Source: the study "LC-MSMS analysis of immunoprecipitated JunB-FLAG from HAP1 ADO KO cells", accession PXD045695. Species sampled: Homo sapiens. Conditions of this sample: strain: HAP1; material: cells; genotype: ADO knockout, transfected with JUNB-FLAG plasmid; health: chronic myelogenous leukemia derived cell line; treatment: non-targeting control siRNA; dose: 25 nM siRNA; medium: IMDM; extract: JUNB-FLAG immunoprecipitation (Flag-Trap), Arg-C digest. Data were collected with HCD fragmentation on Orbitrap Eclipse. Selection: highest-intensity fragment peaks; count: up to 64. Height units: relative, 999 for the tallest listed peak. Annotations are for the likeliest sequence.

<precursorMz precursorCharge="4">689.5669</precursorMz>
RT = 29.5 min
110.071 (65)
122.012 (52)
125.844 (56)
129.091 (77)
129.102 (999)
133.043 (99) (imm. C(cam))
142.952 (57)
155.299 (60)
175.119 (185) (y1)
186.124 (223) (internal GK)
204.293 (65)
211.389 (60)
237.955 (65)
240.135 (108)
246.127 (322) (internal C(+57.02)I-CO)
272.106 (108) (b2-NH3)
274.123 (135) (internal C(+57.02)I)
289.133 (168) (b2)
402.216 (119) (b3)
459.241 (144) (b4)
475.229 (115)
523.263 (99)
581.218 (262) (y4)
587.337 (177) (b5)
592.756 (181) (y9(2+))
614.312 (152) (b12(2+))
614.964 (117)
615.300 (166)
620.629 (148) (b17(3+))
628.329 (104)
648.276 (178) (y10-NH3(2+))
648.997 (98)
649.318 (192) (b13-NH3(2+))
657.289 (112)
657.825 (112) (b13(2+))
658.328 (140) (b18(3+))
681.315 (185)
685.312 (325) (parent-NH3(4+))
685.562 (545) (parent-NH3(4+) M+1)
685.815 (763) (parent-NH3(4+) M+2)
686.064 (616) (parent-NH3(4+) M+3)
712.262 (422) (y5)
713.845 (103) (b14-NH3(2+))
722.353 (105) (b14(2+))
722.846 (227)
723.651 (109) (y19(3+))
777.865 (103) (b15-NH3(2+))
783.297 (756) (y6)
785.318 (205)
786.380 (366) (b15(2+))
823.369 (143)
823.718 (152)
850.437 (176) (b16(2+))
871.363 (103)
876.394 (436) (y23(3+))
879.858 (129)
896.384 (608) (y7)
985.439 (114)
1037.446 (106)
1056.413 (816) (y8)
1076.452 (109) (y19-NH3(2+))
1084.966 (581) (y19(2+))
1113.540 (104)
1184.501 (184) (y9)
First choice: KC(+57.02)IGKPGGSLDNSEQKC(+57.02)IAMC(+57.02)MDR, 99%
Mods: carbamidomethylation on C2, carbamidomethylation on C17 and carbamidomethylation on C21 | Calculated mass: 2754.2380 Da | Precursor mass error: +0.2 ppm | Backbone bonds with an ion: 15 of 23 | Taxon: Homo sapiens | Residues whose order the peaks leave open: P6-N12, C21-D23